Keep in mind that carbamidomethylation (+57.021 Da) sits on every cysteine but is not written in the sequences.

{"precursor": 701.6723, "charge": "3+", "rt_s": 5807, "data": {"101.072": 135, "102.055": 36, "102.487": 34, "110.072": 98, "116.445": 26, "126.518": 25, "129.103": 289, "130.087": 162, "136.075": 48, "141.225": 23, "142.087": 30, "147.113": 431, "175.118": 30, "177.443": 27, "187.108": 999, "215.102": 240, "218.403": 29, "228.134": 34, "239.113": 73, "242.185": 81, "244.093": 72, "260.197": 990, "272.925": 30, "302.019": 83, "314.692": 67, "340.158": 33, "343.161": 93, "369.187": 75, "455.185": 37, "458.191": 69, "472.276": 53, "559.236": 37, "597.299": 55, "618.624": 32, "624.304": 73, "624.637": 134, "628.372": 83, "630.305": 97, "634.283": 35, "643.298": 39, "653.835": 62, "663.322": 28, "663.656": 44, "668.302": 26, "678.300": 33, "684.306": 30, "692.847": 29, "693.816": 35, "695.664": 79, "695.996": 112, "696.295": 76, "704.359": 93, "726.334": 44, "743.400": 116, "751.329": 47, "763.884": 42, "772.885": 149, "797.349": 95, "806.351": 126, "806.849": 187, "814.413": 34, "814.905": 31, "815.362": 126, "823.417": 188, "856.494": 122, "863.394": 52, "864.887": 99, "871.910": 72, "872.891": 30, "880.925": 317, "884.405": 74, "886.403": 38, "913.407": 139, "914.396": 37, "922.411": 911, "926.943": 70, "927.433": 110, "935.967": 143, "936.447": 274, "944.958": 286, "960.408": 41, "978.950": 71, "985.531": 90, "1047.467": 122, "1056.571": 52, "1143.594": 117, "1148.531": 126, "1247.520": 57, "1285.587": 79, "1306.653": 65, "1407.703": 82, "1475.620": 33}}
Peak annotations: 147.113 -> y1 | 260.197 -> y2 | 472.276 -> y4 | 628.372 -> y5 | 314.692 -> y5²⁺ | 743.400 -> y6 | 856.494 -> y7 | 985.531 -> y8 | 1056.571 -> y9 | 1143.594 -> y10 | 1306.653 -> y11 | 653.835 -> y11²⁺ | 1407.703 -> y12 | 704.359 -> y12²⁺ | 772.885 -> y13²⁺ | 823.417 -> y14²⁺ | 880.925 -> y15²⁺ | 944.958 -> y16²⁺ | 630.305 -> y16³⁺ | 215.102 -> b2 | 343.161 -> b3 | 458.191 -> b4 | 559.236 -> b5 | 696.295 -> b6 | 797.349 -> b7 | 960.408 -> b8 | 1247.520 -> b11 | 1475.620 -> b13 | 864.887 -> b15²⁺ | 922.411 -> b16²⁺ | 978.950 -> b17²⁺ | 129.103 -> y1-H2O | 130.087 -> y1-NH3 | 242.185 -> y2-H2O | 763.884 -> y13-H2O²⁺ | 814.413 -> y14-H2O²⁺ | 814.905 -> y14-NH3²⁺ | 871.910 -> y15-H2O²⁺ | 936.447 -> y16-NH3²⁺ | 913.407 -> b16-H2O²⁺ | 187.108 -> a2 | 668.302 -> a6 | 695.664 -> precursor-H2O³⁺ | 695.996 -> precursor-NH3³⁺ | 228.134 -> int VQ | 239.113 -> int TH | 244.093 -> int QD | 369.187 -> int DRP | 455.185 -> int DTHT | 101.072 -> imm(Q) | 102.055 -> imm(E) | 110.072 -> imm(H) | 136.075 -> imm(Y)
Assignment: DVQDTHTYSAELDRPDIK
ID confidence: 99%
Modifications: none | Calculated monoisotopic mass: 2101.9916 Da | Bonds covered: 16 of 17 | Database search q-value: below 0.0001 | From protein: Nebulette (NEBL, O76041) | Location: 166-183 | Neutral mass: 2101.995 Da | Order taken from the database: D1-V2

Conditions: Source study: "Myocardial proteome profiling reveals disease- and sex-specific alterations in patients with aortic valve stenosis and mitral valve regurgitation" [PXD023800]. This one is from Homo sapiens. Conditions of this sample: run type: pooled QC; method: Q Exactive HF-X, label-free data-dependent acquisition, unfractionated. Peptides were produced with trypsin as the protease. The data were collected using HCD fragmentation.